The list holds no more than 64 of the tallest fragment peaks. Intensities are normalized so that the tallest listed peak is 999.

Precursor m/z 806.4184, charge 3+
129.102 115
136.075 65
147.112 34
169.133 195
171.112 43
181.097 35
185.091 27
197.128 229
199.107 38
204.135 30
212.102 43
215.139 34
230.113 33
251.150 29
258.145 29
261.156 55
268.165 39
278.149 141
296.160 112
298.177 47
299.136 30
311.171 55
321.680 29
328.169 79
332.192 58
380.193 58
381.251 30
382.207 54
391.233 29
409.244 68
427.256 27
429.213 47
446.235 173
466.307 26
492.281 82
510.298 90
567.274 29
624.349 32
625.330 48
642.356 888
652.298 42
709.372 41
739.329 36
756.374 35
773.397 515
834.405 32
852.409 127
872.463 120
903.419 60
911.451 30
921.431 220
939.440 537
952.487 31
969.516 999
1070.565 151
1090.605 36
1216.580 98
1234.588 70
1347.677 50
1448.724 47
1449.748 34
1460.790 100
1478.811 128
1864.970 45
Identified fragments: y_1 147.112; y_2 204.135; y_3 261.156; y_4 332.192; y_5 446.235; y_7 642.356; y_7^2 321.680; y_8 773.397; y_9 872.463; y_10 969.516; y_11 1070.565; y_15 1478.811; b_2 258.145; b_6 652.298; b_7 739.329; b_8 852.409; b_9 939.440; b_11^2 567.274; b_12 1234.588; b_13 1347.677; b_14 1448.724; y_1-H2O 129.102; y_5-NH3 429.213; y_7-NH3 625.330; y_8-NH3 756.374; y_10-NH3 952.487; y_15-H2O 1460.790; b_8-H2O 834.405; b_9-H2O 921.431; b_12-H2O 1216.580; a_9 911.451; PV-CO internal 169.133; PT-CO internal 171.112; PT-H2O internal 181.097; SP internal 185.091; PV internal 197.128; PT internal 199.107; TL internal 215.139; PPT-H2O internal 278.149; PPT internal 296.160; LSP internal 298.177; PVN internal 311.171; PVM internal 328.169; PVNA internal 382.207; PPTL internal 409.244; Y immonium 136.075
ID: KEGSYSSLSPPTLTPVMPVNAGGK - 99%
Mods: none
Elemental formula: C106H173N27O35S
Mass error: +1.1 ppm
Cleavages seen: 17 of 23
Precursor neutral mass: 2416.233 Da

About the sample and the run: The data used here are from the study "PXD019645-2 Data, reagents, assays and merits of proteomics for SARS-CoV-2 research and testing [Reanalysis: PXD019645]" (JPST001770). Protease: trypsin. The instrument was Orbitrap Fusion Lumos.